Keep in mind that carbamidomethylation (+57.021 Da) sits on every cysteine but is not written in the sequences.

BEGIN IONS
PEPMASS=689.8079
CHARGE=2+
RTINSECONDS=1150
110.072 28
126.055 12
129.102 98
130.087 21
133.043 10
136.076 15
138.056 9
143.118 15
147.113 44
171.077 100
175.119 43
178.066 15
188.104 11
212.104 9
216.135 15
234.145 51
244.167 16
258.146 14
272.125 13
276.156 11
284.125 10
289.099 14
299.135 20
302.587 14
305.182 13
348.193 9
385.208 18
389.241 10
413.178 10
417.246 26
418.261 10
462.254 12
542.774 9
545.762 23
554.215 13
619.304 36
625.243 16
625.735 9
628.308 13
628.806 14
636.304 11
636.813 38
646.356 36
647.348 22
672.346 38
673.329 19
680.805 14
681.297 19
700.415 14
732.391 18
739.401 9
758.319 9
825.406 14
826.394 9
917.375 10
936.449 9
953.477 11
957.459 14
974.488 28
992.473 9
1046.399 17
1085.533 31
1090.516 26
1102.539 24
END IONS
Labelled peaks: 147.113 = y1; 234.145 = y2; 462.254 = y4; 825.406 = y7; 1090.516 = y9; 545.762 = y9++; 289.099 = b2; 554.215 = b4; 1046.399 = b8; 129.102 = y1-H2O; 130.087 = y1-NH3; 216.135 = y2-H2O; 133.043 = a1; 680.805 = p-H2O++; 681.297 = p-NH3++; 110.072 = imm. H
First choice: CQHQFTDEVSK - 0.99
Calculated mass: 1377.5983 Da
Matched intensity: 32%
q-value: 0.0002
From protein: Apolipophorin (GEV33_014302, A0A8J6LD42)
Location: 1515-1525
Taxon: Tenebrio molitor

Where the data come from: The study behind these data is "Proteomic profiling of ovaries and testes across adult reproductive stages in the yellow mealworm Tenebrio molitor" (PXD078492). Sample from Tenebrio molitor. Sample conditions: material: ovary; time: 1 days post-eclosion. Protein digestion was performed with trypsin. Instrument = Q Exactive HF; fragmentation = HCD.